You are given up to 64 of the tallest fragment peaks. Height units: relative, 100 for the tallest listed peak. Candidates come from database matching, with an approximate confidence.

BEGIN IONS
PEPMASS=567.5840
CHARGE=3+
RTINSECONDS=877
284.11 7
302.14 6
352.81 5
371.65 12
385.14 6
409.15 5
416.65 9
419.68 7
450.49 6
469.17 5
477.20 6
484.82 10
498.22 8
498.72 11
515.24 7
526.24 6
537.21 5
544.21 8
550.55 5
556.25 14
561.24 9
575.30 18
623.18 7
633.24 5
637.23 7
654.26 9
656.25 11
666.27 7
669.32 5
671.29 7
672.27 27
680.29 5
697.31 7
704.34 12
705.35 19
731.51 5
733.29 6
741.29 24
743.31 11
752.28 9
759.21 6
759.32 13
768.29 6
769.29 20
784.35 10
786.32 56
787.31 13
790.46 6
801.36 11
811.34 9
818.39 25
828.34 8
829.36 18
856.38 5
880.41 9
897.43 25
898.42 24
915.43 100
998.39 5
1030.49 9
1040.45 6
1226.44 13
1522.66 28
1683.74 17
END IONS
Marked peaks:
m/z 575.30: y5
m/z 704.34: y6
m/z 818.39: y7
m/z 915.43: y8
m/z 515.24: y9++
m/z 544.21: b4
m/z 672.27: b5
m/z 786.32: b6
m/z 801.36: y7-NH3
m/z 897.43: y8-H2O
m/z 898.42: y8-NH3
m/z 654.26: b5-H2O
m/z 768.29: b6-H2O
m/z 769.29: b6-NH3
m/z 733.29: b12-H2O++
Assignment: YHDQQNPNEDELAK
How sure: 90%
Error: -8.0 ppm
Matched intensity: 44%
Backbone bonds with an ion: 6 of 13
Residues the ladder does not order: Y1-Q4, D10-K14

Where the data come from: Protease: trypsin. MS used: timsTOF Pro.